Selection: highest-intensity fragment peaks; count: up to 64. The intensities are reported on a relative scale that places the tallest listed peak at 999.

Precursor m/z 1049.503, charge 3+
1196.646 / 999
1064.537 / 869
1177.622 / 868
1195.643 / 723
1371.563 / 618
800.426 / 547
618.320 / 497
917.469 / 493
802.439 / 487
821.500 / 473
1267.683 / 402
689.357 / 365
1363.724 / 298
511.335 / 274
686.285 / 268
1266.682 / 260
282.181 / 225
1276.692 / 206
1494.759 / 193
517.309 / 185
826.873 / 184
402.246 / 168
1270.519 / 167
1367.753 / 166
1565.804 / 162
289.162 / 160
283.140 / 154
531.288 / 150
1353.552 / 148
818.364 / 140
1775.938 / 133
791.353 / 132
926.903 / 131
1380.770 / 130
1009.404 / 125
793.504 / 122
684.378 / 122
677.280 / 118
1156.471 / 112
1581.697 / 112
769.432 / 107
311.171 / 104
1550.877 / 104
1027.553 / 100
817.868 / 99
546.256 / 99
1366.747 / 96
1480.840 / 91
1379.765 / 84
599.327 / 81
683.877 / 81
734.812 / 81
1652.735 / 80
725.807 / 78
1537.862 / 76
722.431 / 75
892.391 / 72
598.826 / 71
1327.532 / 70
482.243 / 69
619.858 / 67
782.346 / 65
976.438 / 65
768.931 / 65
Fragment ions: [(289.16, "y2 +NR"), (402.25, "y3 +I"), (531.29, "y4 +E"), (618.32, "y5 +S"), (689.36, "y6 +A"), (802.44, "y7 +L"), (917.47, "y8 +D"), (1064.54, "y9 +F"), (1177.62, "y10 +L"), (1276.69, "y11 +V"), (1363.72, "y12 +S"), (1494.76, "y13 +M"), (1565.80, "y14 +A"), (1775.94, "y16 +PI"), (1009.40, "b9"), (1156.47, "b10 +F"), (1270.52, "b11 +N"), (1371.56, "b12 +T"), (686.29, "b12++"), (734.81, "b13++ +P"), (1581.70, "b14 +I"), (791.35, "b14++"), (1652.74, "b15 +A"), (826.87, "b15++"), (892.39, "b16++ +M"), (1353.55, "b12-H2O"), (677.28, "b12-H2O++"), (725.81, "b13-H2O++"), (782.35, "b14-H2O++"), (817.87, "b15-H2O++"), (818.36, "b15-NH3++"), (926.90, "b17-H2O++"), (976.44, "b18-H2O++"), (282.18, "int(PIA)"), (599.33, "int(PIAMSV)")]
Suggested sequence: RFAEAM[+15.9949]GDDFNTPIAMSVLFDLASEINR
Probability correct: 99%
Modified residues: oxidation on M6; Elemental formula: C137H212N36O45S2; Calculated mass: 3145.4849 Da; Intensity explained: 58%; Species: Cupriavidus necator; Order not fixed by the main ion series: R1-D9, N27-R28

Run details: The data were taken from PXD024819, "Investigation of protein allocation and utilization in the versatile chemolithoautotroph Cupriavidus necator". The sample was sourced from Cupriavidus necator H16. Bead-beating lysis in urea/TEAB, DTT reduction, chloroacetamide alkylation, Lys-C and trypsin digestion, SPE cleanup; nanoLC C18 (50 cm) 90 min gradient on Q Exactive HF, data-dependent top-8 acquisition, label-free. Conditions of this sample: strain: H16 (DSM 428); genome: GCA_000009285.2; material: whole cells; setting: chemostat steady state; medium: minimal medium, ammonium limitation (fructose carbon source); dilution rate: 0.25 per hour. Protease used: trypsin. Fragmentation: HCD; instrument: Q Exactive HF.